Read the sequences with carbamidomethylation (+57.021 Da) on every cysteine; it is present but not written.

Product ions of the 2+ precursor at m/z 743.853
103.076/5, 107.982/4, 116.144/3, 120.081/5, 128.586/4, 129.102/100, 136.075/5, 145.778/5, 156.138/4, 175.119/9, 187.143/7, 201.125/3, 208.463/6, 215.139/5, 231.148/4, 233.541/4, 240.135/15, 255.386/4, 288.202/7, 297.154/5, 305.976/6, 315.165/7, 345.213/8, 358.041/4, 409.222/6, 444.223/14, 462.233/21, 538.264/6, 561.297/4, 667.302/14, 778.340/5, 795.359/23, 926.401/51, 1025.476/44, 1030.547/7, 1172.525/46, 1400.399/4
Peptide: GEKFVMQEEFSR
Chance of being right: 99%
Elemental formula: C65H99N17O21S
Calculated mass: 1485.6922 Da
Matched intensity: 55%
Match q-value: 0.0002
From protein: Protein disulfide-isomerase A3 (PDIA3, P30101)
Position in protein: 333-344
Precursor neutral mass: 1485.691 Da
Annotation: y7 = 926.40; y9 = 1172.53; y8 = 1025.48; y6 = 795.36; b4 = 462.23; b4-H2O = 444.22; y5 = 667.30; y1 = 175.12; b3 = 315.17; y4 = 538.26; y3 = 409.22; y6-NH3 = 778.34; b3-H2O = 297.15; immonium F = 120.08; b5 = 561.30

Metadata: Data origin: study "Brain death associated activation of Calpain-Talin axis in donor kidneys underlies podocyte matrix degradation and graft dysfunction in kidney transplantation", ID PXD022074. The sample derives from Homo sapiens. Recorded for this sample: run type: fraction series; material: kidney cortex biopsy, pooled; fraction: gel slice 12. The digest was prepared with trypsin. For these measurements the instrument was Q Exactive HF.